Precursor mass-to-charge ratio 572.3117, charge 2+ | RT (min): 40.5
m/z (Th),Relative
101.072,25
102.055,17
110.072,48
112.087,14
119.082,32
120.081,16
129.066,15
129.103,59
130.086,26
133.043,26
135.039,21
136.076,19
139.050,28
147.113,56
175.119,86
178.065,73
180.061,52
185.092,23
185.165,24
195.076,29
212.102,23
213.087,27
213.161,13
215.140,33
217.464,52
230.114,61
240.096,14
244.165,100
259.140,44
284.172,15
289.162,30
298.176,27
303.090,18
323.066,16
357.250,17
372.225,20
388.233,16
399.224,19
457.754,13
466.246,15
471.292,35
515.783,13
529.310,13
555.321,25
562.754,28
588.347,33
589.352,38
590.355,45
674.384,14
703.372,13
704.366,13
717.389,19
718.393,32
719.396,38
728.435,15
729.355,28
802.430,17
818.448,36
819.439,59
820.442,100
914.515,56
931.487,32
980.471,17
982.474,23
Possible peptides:
1) TQWEKPQVK, 0.99
PTMs: none
Theoretical neutral mass: 1142.6084 Da
Matched intensity: 22%
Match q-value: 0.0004
Observed mass: 1142.609 Da
Order taken from the database: T1-Q2, E4-K5, P6-V8
Ion assignments:
230.114	b(2)
129.103	y(1)-H2O
914.515	y(7)
147.113	y(1)
471.292	y(4)
213.087	b(2)-NH3
130.086	y(1)-NH3
101.072	imm(Q)
212.102	b(2)-H2O
980.471	b(8)-NH3
102.055	imm(E)
728.435	y(6)
457.754	y(7)++

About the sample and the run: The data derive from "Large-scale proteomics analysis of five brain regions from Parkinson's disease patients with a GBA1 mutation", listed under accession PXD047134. The sample was sourced from Homo sapiens. Experimental condition: material: brain tissue; clinical group: idiopathic Parkinson's disease. Protease used: trypsin. Peptides were fragmented with HCD and the spectra were recorded on Q Exactive HF.